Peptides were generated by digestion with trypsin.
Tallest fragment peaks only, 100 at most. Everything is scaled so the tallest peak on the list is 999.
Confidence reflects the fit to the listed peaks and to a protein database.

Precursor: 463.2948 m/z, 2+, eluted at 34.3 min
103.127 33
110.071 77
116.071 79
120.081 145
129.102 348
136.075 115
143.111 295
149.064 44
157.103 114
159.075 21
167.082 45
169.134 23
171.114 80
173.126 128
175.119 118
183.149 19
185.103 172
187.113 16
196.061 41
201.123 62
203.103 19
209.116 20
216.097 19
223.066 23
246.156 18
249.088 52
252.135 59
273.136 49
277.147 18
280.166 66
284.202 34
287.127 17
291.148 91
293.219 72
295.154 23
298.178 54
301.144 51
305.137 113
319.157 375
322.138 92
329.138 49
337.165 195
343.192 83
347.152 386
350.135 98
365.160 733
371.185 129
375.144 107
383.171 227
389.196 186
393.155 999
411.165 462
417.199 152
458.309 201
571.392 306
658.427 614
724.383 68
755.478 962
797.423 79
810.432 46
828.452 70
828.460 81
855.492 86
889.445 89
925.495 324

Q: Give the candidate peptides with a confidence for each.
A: AVPSLVLAR 99%

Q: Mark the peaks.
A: b2 (171.114) | y1 (175.119) | y2 (246.156) | internal PSL-H2O (280.166) | internal PSL (298.178) | y4 (458.309) | y5 (571.392) | y6 (658.427) | y7 (755.478)